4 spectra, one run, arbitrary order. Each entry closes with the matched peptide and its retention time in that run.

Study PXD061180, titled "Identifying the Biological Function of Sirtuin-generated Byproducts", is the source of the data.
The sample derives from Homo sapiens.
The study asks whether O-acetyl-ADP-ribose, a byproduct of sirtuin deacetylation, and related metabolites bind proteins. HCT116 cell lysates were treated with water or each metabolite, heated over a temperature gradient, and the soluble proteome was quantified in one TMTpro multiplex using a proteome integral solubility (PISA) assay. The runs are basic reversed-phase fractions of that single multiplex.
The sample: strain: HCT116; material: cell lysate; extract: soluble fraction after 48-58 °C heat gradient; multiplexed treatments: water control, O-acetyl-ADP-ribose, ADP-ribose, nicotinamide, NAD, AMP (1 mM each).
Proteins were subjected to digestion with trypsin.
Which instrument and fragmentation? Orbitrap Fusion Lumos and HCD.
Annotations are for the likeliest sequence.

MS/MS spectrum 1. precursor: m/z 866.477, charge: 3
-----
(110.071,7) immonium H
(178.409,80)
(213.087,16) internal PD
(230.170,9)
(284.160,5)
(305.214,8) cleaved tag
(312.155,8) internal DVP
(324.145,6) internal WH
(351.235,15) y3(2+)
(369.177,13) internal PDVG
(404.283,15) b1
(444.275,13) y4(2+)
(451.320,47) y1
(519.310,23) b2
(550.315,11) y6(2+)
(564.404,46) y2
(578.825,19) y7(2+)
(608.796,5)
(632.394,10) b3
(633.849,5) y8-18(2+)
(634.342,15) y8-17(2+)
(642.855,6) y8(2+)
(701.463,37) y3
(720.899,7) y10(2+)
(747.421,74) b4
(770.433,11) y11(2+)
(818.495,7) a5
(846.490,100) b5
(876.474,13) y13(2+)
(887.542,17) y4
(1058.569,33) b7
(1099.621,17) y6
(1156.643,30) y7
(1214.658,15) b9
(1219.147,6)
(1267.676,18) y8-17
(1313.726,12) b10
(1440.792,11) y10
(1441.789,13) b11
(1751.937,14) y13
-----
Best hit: (tmtpro)-VDIDVPDVGVQGPDWHLK(tmtpro)
Estimated confidence: 99%
RT: 82.9 min

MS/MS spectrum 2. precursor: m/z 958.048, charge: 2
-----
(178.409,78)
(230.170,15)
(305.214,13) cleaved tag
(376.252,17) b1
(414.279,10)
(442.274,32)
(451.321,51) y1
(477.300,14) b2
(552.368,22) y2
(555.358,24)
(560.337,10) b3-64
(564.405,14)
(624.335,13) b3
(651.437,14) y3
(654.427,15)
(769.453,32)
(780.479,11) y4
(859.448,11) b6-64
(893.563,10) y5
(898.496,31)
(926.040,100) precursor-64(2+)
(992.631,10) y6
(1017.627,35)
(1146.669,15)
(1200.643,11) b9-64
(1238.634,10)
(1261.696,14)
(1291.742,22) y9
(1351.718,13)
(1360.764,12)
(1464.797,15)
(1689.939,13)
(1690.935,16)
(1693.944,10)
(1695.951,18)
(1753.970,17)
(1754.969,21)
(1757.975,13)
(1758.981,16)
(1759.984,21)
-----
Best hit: (tmtpro)-ATM(ox)PSDVLEVTK(tmtpro)
Estimated confidence: 90%
RT: 43.3 min

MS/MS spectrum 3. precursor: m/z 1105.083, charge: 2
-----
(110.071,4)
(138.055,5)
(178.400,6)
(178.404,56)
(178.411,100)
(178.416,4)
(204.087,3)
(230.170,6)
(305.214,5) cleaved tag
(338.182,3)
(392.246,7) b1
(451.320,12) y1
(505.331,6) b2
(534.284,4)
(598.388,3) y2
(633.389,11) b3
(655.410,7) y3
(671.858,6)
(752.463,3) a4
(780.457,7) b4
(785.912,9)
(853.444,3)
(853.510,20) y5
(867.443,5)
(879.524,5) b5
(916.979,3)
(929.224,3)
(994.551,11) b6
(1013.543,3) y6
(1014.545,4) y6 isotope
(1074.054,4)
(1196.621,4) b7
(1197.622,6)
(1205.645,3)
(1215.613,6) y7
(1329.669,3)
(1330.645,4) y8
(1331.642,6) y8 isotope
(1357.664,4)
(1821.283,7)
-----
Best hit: (tmtpro)-SIQFVDW(ox)C(cam)PTGFK(tmtpro)
Estimated confidence: 90%
RT: 79.7 min

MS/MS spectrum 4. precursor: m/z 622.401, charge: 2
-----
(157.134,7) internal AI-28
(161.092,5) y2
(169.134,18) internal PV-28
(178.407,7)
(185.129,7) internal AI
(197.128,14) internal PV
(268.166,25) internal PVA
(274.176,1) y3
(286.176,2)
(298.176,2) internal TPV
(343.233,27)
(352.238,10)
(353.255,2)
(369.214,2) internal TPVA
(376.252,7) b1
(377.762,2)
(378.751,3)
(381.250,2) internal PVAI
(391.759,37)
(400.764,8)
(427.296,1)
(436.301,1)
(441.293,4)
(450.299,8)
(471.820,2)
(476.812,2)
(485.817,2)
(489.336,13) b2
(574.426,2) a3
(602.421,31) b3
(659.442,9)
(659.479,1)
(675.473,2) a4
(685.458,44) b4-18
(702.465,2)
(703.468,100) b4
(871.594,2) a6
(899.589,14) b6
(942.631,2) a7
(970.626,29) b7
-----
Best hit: (tmtpro)-ALLTPVAIAA
Estimated confidence: 99%
RT: 84.2 min